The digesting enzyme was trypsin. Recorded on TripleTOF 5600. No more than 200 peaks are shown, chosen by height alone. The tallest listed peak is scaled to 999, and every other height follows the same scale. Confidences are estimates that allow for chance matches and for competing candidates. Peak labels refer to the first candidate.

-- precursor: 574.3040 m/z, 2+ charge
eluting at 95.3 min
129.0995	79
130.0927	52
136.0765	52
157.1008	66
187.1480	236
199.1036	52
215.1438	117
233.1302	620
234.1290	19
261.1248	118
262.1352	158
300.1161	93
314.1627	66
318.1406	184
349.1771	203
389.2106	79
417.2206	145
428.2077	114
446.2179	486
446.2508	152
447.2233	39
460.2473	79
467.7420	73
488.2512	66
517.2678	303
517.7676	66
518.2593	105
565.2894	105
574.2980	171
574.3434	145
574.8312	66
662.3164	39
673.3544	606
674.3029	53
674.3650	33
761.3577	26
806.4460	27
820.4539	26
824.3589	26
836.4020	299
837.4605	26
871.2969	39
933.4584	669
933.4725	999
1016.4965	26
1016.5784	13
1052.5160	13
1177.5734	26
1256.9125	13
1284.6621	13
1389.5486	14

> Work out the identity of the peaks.
y9 933.4725
int(PY-CO) 233.1302
y7 673.3544
y4 446.2179
y5 517.2678
y8 836.4020
a2 187.1480
y3 349.1771
y2 262.1352
int(PY) 261.1248
b2 215.1438
y4-H2O 428.2077
prec-H2O²⁺ 565.2894
int(PYGVA) 488.2512
imm Y 136.0765
y4 isotope 447.2233
y10-H2O 1016.4965

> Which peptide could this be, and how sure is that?
1) ITPYGVAPSDK (firm, 99%)

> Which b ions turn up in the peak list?
b2.

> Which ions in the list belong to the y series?
y2, y3, y4, y5, y7, y8 and y9.

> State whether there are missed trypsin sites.
No.